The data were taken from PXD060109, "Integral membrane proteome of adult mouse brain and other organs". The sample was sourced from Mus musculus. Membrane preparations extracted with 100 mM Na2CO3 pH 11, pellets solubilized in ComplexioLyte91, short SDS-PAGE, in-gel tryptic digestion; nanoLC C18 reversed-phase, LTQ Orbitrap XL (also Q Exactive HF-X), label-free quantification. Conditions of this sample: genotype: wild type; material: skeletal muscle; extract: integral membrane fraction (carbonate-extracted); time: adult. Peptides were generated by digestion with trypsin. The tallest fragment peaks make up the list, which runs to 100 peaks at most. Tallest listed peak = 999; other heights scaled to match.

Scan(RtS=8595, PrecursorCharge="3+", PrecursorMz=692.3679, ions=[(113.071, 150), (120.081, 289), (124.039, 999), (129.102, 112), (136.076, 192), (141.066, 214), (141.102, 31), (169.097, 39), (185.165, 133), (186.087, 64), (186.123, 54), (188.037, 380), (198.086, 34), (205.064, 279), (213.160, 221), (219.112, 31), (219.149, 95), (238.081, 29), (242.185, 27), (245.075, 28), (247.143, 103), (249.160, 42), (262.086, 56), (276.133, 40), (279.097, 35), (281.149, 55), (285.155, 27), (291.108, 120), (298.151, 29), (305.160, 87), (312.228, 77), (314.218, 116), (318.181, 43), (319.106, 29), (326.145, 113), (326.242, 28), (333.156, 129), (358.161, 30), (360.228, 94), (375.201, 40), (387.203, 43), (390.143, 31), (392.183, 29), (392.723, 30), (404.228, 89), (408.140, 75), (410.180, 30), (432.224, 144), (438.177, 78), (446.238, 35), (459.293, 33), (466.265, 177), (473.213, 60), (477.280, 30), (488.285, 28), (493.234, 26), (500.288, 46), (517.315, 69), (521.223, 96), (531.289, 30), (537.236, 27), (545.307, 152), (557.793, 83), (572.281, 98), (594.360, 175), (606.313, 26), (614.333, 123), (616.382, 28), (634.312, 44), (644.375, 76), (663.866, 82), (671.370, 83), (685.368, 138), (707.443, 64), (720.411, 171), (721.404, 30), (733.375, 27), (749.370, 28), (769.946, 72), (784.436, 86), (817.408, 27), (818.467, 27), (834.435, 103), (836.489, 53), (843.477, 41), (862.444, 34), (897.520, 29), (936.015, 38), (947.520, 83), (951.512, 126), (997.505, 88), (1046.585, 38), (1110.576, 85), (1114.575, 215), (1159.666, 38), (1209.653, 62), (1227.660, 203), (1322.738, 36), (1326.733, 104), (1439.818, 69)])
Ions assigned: 120.081 imm F, 136.076 imm Y, 141.066 b2-CH4SO, 186.087 int. GGA, 198.086 b3-CH4SO, 205.064 b2, 262.086 b3, 276.133 int. GAF, 281.149 y2, 312.228 int. VLV, 318.181 int. AFV, 319.106 b4, 326.145 b5-CH4SO, 326.242 int. LVL, 333.156 int. GGAF, 358.161 int. DEI, 360.228 int. FVL, 375.201 int. GAFV, 390.143 b5, 392.183 int. LYD, 408.140 int. YDE, 459.293 int. FVLV, 466.265 y3, 473.213 b6-CH4SO, 477.280 int. KK[Carbamidomethyl]Y, 521.223 int. LYDE, 557.793 y8 2+, 572.281 b7-CH4SO, 594.360 y4, 614.333 y9 2+, 663.866 y10 2+, 685.368 b8-CH4SO, 707.443 y5, 720.411 y11 2+, 749.370 b8, 769.946 y12 2+, 784.436 b9-CH4SO, 818.467 y6-H2O, 836.489 y6, 843.477 y13 2+, 897.520 b10-CH4SO, 936.015 y16 2+, 951.512 y7, 1114.575 y8, 1209.653 y9-H2O, 1227.660 y9, 1326.733 y10, 1439.818 y11
Rank 1: GM[Oxidation]GGAFVLVLYDEIKK[Carbamidomethyl]YV - fairly high, 85%
Modified residues: oxidation on M2 and carbamidomethylation on K16
Elemental formula: C97H151N21O27S
Calculated mass: 2074.0809 Da
Mass error: +0.5 ppm
Intensity explained: 49%
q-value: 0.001
Measured neutral mass: 2074.082 Da